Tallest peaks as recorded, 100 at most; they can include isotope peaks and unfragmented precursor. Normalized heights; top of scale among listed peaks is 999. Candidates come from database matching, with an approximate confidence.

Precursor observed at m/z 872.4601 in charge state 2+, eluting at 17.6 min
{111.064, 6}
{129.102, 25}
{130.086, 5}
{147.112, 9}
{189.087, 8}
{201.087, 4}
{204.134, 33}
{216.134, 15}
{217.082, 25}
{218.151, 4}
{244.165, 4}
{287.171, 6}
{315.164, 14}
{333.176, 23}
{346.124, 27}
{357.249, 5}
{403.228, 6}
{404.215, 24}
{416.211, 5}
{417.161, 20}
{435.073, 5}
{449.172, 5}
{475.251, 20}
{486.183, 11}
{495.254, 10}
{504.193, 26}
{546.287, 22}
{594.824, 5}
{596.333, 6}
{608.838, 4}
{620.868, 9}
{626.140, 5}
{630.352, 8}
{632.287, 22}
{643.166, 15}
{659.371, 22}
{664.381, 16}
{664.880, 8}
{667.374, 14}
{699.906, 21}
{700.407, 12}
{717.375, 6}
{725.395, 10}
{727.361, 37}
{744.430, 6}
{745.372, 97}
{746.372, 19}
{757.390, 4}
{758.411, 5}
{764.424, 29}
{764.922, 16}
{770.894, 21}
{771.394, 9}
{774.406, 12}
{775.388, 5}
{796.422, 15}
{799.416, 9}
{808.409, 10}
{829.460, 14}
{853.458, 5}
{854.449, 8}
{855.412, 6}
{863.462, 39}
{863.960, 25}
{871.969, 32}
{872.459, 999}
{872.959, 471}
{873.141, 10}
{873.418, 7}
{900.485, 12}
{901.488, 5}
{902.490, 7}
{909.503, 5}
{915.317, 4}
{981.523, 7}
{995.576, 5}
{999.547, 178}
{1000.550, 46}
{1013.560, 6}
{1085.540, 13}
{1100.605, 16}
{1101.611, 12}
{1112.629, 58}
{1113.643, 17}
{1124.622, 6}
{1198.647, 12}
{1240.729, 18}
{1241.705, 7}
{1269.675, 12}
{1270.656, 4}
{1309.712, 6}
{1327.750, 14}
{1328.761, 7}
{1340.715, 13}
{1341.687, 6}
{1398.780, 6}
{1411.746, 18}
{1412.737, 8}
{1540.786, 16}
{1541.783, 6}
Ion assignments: 129.102 [y1-H2O] | 130.086 [y1-NH3] | 147.112 [y1] | 189.087 [a2] | 201.087 [int. EA] | 204.134 [y2] | 216.134 [int. SK] | 217.082 [b2] | 287.171 [int. ASK] | 315.164 [y3-H2O] | 333.176 [y3] | 346.124 [b3] | 404.215 [y4] | 416.211 [int. EASK] | 417.161 [b4] | 475.251 [y5] | 486.183 [b5-H2O] | 504.193 [b5] | 546.287 [y6] | 620.868 [y12^2] | 632.287 [b6] | 659.371 [y7] | 664.381 [y13^2] | 664.880 [y13^2 iso1] | 699.906 [y14^2] | 700.407 [y14^2 iso1] | 717.375 [a7] | 727.361 [b7-H2O] | 745.372 [b7] | 746.372 [b7 iso1] | 764.424 [y15^2] | 764.922 [y15^2 iso1] | 770.894 [b15^2] | 771.394 [b15^2 iso1] | 774.406 [y8] | 799.416 [b16^2] | 863.462 [p-H2O^2] | 863.960 [p-H2O^2 iso1] | 872.459 [p^2] | 872.959 [p^2 iso1] | 902.490 [y9] | 981.523 [y10-H2O] | 999.547 [y10] | 1000.550 [y10 iso1] | 1085.540 [b10] | 1112.629 [y11] | 1198.647 [b11] | 1240.729 [y12] | 1269.675 [b12] | 1327.750 [y13] | 1328.761 [y13 iso1] | 1340.715 [b13] | 1398.780 [y14] | 1411.746 [b14] | 1540.786 [b15] | 1541.783 [b15 iso1]
Proposed sequence: SEEASKLPKDIAAAEGK (confident, 99%)
Calculated monoisotopic mass: 1742.9050 Da
Share of listed intensity explained: 88%
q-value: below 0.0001

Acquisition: The biological source of the sample is Akkermansia muciniphila ATCC BAA-835. Sample conditions: strain: MucT (ATCC BAA-835); material: cells; medium: basal medium; treatment: vehicle control; time: 21 h. Proteins were digested with trypsin. Data were collected with HCD fragmentation on Orbitrap Exploris 480.